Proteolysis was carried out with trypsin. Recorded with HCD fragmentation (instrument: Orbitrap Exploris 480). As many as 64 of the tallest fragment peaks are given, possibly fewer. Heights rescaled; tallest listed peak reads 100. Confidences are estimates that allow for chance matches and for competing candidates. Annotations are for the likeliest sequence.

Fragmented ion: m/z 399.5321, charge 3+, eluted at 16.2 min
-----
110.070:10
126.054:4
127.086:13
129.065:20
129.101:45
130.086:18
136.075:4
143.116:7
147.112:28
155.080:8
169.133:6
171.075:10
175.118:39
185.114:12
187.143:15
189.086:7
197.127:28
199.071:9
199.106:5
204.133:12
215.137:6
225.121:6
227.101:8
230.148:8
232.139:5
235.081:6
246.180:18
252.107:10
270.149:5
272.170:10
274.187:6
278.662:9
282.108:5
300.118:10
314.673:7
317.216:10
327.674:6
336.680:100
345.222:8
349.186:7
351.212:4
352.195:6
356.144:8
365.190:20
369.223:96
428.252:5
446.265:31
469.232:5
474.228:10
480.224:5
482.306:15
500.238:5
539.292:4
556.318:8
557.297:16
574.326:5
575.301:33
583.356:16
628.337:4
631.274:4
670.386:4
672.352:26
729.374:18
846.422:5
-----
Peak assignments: 147.112 = y1 | 246.180 = y2 | 846.422 = y7 | 129.101 = y1-H2O | 130.086 = y1-NH3 | 110.070 = imm(H)
Interpretation: VNHLDEQDVK (confidence 0.90)
Formula: C50H81N15O19
Calculated mass: 1195.5833 Da
Matched intensity: 14%
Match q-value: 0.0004
Observed mass: 1195.574 Da
Order not shown by the fragments: V1-H3, L4-D8
Another precursor seems to contribute: ESTLPPR/2 at m/z 400.22, with 175.118 = y1 | 272.170 = y2 | 369.223 = y3 | 482.306 = y4 | 583.356 = y5 | 670.386 = y6